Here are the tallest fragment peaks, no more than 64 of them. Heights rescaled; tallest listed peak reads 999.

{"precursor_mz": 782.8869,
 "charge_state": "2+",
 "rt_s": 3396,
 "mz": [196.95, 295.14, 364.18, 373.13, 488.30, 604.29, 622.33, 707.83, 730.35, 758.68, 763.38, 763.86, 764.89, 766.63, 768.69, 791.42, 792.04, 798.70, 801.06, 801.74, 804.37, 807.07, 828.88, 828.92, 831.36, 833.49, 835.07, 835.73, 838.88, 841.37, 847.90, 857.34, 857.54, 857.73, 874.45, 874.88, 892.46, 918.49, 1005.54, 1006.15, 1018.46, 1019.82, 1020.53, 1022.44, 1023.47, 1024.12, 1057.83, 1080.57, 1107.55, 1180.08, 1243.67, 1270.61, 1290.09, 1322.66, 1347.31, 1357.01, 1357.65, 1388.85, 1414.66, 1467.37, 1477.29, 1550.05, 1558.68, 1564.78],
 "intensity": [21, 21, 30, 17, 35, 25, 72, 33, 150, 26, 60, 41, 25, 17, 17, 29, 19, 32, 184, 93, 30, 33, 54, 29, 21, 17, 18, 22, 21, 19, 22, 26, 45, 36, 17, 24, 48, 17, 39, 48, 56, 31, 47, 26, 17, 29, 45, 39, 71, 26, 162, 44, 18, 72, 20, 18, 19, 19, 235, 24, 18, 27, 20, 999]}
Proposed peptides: {"IEEGMITSESDILK": "strong, 90%"}
Formula: C66H113N15O26S | Calculated monoisotopic mass: 1563.7702 Da | Precursor mass error: -7.0 ppm | Share of listed intensity explained: 34% | Bond coverage: 5 of 13 | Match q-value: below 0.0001 | Stretches of unproven order: I1-E2, E3-M5, S8-S10, D11-K14
Explained peaks: y4 488.30; y7 791.42; y8-18 874.45; y8 892.46; y9 1005.54; y12 1322.66; precursor 1564.78

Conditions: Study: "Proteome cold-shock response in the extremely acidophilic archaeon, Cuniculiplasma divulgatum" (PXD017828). In terms of species, the sample is from Cuniculiplasma divulgatum. The study asks how the acidophilic archaeon Cuniculiplasma divulgatum responds to a short cold shock. Triplicate exponential cultures grown at 37 °C were split; one half was placed at 0 °C for 3 h while the other half stayed at 37 °C, and intracellular proteomes were compared by label-free quantification. Experimental condition: strain: S5 (JCM 30642T); material: cells; medium: modified DSMZ medium 88. Peptides were generated by digestion with trypsin.